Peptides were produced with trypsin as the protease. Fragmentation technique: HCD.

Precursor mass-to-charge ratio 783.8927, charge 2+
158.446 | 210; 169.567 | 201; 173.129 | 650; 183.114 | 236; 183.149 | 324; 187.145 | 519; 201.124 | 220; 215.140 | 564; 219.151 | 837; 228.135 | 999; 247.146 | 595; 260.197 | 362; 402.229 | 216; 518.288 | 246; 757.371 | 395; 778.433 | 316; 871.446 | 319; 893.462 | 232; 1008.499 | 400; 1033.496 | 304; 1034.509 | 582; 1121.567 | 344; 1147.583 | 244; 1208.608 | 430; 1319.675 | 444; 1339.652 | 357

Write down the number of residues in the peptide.
Length: 13 residues.

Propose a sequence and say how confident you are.
INMSLDDFIEEIK [0.99]

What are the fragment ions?
228.135 b2, 260.197 y2, 518.288 y4, 778.433 y6, 893.462 y7, 1008.499 y8, 1121.567 y9, 1208.608 y10, 1339.652 y11

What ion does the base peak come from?
m/z 228.135 is assigned as b2, that is, the first 2 residues (IN), charge 1+.

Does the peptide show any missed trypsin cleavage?
It has none.